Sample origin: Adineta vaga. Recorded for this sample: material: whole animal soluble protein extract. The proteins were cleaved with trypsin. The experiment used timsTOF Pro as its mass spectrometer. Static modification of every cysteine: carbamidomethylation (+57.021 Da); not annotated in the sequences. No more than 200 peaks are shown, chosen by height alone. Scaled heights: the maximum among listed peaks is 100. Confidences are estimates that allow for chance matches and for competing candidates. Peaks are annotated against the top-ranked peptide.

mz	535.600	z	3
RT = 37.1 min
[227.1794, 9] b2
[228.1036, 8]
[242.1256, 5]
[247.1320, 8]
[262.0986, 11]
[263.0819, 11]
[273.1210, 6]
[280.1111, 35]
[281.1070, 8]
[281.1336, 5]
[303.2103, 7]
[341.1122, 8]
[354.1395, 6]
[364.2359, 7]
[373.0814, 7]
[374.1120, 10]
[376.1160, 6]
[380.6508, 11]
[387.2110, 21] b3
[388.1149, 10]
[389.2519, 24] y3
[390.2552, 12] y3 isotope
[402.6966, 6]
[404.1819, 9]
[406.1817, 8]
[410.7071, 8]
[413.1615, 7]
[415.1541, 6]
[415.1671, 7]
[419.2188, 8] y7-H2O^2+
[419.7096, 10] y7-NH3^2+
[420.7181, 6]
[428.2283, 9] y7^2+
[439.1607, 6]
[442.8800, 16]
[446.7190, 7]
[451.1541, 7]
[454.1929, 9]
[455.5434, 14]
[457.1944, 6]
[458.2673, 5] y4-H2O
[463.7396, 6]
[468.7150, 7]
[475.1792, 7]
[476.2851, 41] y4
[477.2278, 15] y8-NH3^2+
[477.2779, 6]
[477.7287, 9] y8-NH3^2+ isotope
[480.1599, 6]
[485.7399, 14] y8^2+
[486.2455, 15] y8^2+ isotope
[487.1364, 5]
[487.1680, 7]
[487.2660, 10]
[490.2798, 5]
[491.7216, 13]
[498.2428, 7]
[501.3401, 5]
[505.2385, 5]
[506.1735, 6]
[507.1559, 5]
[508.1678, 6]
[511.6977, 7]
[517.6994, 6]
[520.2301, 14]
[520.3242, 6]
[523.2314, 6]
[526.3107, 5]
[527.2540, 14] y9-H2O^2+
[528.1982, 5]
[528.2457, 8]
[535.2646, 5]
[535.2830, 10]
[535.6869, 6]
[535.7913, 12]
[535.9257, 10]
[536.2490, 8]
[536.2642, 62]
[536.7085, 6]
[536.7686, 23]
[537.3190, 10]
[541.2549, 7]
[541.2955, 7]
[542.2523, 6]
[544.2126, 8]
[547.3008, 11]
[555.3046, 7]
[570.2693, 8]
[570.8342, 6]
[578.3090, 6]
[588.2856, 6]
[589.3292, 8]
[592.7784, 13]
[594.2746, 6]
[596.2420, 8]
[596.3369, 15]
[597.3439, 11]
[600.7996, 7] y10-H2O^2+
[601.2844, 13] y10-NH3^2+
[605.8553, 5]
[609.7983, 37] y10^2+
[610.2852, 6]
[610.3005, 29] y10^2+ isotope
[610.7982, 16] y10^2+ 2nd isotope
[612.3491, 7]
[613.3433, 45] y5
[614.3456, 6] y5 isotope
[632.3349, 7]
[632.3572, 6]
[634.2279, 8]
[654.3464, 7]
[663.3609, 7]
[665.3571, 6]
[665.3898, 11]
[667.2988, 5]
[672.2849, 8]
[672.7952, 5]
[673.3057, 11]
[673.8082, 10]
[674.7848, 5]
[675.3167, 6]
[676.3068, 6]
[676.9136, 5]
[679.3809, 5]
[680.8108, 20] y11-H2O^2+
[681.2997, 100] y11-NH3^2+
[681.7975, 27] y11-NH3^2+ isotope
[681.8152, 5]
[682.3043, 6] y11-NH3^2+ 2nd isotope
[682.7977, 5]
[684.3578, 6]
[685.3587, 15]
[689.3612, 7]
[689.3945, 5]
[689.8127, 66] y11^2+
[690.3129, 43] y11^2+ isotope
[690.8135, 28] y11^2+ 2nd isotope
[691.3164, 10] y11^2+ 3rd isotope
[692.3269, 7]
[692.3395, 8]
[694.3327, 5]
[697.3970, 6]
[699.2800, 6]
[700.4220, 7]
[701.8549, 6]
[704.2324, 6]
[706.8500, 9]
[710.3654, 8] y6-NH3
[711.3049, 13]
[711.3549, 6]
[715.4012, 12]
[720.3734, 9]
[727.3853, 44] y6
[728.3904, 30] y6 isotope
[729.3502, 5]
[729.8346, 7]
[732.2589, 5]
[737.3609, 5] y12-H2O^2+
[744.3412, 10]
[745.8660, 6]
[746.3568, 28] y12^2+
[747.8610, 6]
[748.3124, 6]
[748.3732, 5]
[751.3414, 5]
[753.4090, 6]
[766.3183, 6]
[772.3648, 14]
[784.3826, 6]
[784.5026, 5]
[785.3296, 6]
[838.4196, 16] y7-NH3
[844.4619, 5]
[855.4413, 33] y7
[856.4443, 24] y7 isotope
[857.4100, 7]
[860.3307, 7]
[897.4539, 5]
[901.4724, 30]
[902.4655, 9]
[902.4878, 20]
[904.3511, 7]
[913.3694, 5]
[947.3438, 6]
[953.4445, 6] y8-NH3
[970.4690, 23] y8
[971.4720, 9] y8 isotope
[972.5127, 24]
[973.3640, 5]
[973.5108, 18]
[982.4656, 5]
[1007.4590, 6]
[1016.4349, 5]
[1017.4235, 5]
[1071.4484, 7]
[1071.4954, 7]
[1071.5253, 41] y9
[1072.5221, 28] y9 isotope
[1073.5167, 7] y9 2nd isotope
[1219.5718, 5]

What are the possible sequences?
1) LLCFTDQNHSTIR (99%)